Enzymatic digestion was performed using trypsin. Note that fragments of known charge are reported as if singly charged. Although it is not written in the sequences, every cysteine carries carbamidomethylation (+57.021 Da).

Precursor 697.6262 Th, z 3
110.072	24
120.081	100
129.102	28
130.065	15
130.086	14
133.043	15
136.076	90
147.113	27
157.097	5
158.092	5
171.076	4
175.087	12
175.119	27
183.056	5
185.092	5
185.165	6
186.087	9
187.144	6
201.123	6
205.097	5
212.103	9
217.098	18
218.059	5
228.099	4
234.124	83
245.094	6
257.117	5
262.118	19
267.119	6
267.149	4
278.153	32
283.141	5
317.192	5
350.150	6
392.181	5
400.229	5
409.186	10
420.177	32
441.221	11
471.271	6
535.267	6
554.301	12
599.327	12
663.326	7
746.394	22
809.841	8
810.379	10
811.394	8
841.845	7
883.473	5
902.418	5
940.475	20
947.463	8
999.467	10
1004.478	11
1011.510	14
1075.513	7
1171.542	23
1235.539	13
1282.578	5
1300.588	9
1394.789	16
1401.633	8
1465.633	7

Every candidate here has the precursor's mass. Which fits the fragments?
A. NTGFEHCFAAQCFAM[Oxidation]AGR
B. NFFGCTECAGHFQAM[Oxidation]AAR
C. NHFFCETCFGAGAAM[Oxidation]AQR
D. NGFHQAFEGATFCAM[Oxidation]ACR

Answer B: NFFGCTECAGHFQAM[Oxidation]AAR.

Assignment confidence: confident
Peaks accounted for: {"175.119": "y1 +R", "317.192": "y3 +AA", "535.267": "y5 +AM[Oxidation]", "663.326": "y6 +Q", "810.379": "y7 +F", "947.463": "y8 +H", "1004.478": "y9 +G", "1075.513": "y10 +A", "1235.539": "y11 +C", "1465.633": "y13 +TE", "841.845": "y15^2 +GC", "262.118": "b2 +NF", "409.186": "b3 +F", "158.092": "y1-17", "400.229": "y4-64", "471.271": "y5-64", "599.327": "y6-64", "746.394": "y7-64", "940.475": "y9-64", "1011.510": "y10-64", "1171.542": "y11-64", "1300.588": "y12-64", "1401.633": "y13-64", "809.841": "y15-64^2", "245.094": "b2-17", "234.124": "a2", "110.072": "imm H", "120.081": "imm F", "133.043": "imm C(cam)"}